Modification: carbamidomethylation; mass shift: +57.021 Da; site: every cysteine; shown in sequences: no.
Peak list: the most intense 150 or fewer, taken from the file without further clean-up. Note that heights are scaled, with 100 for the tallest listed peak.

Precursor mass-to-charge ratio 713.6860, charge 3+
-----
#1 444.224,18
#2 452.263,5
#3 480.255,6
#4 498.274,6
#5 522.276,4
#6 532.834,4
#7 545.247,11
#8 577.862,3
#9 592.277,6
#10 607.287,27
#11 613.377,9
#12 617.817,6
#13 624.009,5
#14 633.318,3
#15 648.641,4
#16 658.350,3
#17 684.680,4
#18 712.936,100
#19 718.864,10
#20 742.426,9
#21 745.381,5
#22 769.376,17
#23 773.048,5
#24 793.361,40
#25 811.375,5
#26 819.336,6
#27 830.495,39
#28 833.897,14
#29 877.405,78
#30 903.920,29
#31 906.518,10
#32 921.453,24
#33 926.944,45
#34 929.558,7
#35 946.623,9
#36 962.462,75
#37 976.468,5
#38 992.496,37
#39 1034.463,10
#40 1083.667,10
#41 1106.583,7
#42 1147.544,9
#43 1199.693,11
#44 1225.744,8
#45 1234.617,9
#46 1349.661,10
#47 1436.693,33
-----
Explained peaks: 444.224: y4, 607.287: y5, 793.361: y6, 921.453: y7, 992.496: y8, 1234.617: y10, 617.817: y10++, 1349.661: y11, 1436.693: y12, 769.376: y13++, 833.897: y14++, 877.405: y15++, 926.944: y16++, 962.462: y17++, 684.680: y18+++, 1034.463: b10, 1147.544: b11
Candidate: SKAVSETSDELAKWYGPDR - 0.99
Mods: none
Calculated mass: 2138.0280 Da
Mass error: +3.8 ppm
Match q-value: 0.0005
Precursor neutral mass: 2138.036 Da
Order taken from the database: G16-R19

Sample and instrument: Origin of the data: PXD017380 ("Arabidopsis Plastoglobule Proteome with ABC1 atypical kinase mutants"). The biological material was derived from Arabidopsis thaliana. Conditions of this sample: strain: Col-0; time: 2.5 weeks growth; medium: soil, 16 hour photoperiod. Digestion protease: trypsin. Recorded on Q Exactive.